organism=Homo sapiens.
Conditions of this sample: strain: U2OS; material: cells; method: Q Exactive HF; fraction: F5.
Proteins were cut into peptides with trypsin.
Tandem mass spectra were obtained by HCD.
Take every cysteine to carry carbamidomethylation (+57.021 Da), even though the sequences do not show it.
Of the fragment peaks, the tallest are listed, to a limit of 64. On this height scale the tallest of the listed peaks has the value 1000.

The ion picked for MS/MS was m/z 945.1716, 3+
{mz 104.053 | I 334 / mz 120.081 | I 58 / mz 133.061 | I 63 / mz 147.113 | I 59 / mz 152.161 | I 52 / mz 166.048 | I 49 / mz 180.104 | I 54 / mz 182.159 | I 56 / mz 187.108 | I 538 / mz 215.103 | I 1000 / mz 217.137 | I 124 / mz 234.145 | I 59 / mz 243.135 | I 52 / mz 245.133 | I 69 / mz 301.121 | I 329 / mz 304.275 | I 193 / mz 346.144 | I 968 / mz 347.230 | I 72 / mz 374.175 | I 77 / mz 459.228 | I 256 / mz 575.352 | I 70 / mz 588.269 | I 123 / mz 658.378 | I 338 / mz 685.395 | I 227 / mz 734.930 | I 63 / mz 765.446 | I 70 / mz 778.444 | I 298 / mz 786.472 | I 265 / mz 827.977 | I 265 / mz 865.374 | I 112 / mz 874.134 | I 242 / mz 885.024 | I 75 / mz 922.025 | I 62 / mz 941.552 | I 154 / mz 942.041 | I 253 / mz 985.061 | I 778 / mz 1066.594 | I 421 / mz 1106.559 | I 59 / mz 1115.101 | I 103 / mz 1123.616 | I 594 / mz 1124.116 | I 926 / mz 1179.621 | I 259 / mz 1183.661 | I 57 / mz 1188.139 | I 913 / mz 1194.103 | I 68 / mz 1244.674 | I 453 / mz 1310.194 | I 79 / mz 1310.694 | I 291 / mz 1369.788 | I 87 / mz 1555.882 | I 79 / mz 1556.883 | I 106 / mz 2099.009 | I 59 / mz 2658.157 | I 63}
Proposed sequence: DVMLENYSNLVSVGYHIIKPDVISK
Confidence in the match: confident, 99%
Lower-ranked matches: none
Elemental formula: C128H205N31O39S | Intensity explained: 83% | Bonds covered: 17 of 24 | Protein match: Zinc finger protein 12 (ZNF12, P17014) | Protein's organism: Homo sapiens | Residues whose order the peaks leave open: D1-V2, N9-L10, G14-Y15, H16-I18, P20-V22
Labelled peaks: 215.10 = b2 | 346.14 = b3 | 1124.12 = y20++ isotope | 1188.14 = y21++ | 985.06 = y18++ | 1123.62 = y20++ | 187.11 = a2 | 1244.67 = y22++ | 1066.59 = y19++ | 658.38 = y6 | 104.05 = Imm-M | 778.44 = y14++ | 827.98 = y15++ | 786.47 = y7 | 1179.62 = y21-NH3++ | 459.23 = b4 | 685.40 = y12++ | 941.55 = y17++ | 217.14 = internal ML-CO | 588.27 = b5 | 865.37 = b7 | 1556.88 = y14 isotope | 1115.10 = y20-NH3++ | 1369.79 = y12 | 1310.19 = y23++ | 1555.88 = y14 | 374.18 = internal MLE | 347.23 = y3 | 575.35 = y10++ | 245.13 = internal ML | 734.93 = y13++ | 147.11 = y1 | 234.15 = y2 | 243.14 = internal LE